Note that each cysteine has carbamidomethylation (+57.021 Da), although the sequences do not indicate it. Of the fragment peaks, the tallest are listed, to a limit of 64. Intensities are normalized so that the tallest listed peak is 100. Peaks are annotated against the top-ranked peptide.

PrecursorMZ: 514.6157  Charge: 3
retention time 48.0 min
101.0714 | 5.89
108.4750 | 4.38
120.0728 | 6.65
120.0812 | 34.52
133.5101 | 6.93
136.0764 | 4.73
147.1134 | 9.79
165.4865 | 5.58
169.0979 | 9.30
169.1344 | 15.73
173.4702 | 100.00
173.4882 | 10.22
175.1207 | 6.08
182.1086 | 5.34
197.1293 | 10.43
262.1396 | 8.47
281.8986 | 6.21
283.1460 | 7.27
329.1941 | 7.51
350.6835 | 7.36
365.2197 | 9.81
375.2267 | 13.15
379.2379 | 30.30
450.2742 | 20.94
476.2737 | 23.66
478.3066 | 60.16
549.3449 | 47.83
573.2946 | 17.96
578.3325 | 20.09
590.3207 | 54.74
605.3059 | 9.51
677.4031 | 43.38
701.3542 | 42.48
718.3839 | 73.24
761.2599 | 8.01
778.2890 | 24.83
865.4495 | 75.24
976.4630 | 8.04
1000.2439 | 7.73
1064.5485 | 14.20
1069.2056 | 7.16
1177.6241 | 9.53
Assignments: 147.1134 y1, 262.1396 y2, 375.2267 y3, 476.2737 y4, 590.3207 y5, 718.3839 y6, 865.4495 y7, 1064.5485 y9, 1177.6241 y10, 197.1293 b2, 365.2197 b4, 478.3066 b5, 549.3449 b6, 677.4031 b7, 573.2946 y5-NH3, 701.3542 y6-NH3, 350.6835 y6-H2O 2+, 976.4630 y8-NH3, 169.1344 a2, 169.0979 internal PA, 379.2379 internal PPAI, 450.2742 internal PPAIA, 578.3325 internal PPAIAQ, 101.0714 imm(Q), 120.0812 imm(F)
ID: VPPAIAQFQNTLDK
How sure: near certain, 99%
PTMs: none | Formula: C70H112N18O21 | Theoretical neutral mass: 1540.8249 Da | Precursor mass error: +0.2 ppm | Backbone bonds with an ion: 11 of 13 | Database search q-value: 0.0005 | Protein: 60S ribosomal protein L8 (rpl8, B6JVX1) | Order not shown by the fragments: V1-P2, P3-A4

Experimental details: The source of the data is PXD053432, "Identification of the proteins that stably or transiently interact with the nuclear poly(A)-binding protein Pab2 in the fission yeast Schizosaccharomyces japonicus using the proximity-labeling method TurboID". The sample was taken from Schizosaccharomyces japonicus. Recorded for this sample: material: vegetative cells; genotype: parental strain (untagged); treatment: no bait (parental control); extract: streptavidin enrichment of biotinylated proteins. The proteins were cleaved with trypsin. Mass spectrometer Orbitrap Fusion, fragmentation HCD.